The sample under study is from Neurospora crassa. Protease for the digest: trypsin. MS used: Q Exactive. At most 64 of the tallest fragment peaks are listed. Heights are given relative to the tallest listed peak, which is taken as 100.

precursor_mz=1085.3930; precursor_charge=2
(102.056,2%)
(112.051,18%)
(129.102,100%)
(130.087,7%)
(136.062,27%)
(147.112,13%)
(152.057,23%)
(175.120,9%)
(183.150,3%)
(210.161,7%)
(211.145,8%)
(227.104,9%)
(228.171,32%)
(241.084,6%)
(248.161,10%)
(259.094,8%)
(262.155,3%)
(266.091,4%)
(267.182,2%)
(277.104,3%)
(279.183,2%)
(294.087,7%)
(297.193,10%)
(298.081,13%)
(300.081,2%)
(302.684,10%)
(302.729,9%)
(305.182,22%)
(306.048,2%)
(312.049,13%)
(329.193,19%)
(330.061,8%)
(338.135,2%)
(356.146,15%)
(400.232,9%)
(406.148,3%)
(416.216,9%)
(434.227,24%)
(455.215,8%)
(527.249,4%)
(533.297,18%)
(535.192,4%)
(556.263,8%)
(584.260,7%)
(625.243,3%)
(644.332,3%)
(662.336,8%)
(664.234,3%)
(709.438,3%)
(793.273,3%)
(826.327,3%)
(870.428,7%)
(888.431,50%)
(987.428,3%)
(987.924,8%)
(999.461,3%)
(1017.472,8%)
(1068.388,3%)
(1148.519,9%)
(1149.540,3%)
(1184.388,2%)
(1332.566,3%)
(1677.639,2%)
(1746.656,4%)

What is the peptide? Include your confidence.
1. VKS[+79.9663]DDDS[+79.9663]DMEPEEVEGTK (99%)

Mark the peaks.
  129.10 y1-H2O
  888.43 y8
  228.17 b2
  434.23 y4
  305.18 y3
  533.30 y5
  356.15 internal EPE
  147.11 y1
  297.19 b3-H3PO4
  248.16 y2
  416.22 y4-H2O
  1148.52 y10
  662.34 y6
  1017.47 y9
  455.22 internal PEEV
  211.15 b2-NH3
  584.26 internal PEEVE
  130.09 y1-NH3
  870.43 y8-H2O
  210.16 b2-H2O
  527.25 b5-H3PO4
  1332.57 y12-H3PO4
  644.33 y6-H2O
  999.46 y9-H2O
  338.14 internal EPE-H2O
  1677.64 y15-H3PO4
  102.06 immonium E
  1184.39 b10-H3PO4

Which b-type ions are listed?
b2.

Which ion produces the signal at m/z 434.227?
m/z 434.227 is identified as y4, representing the last 4 residues (EGTK), charge 1+.

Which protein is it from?
SWIB/MDM2 domain-containing protein (NCU02204, Q7S468), residues 161 to 178.

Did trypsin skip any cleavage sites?
n = 1; after K2.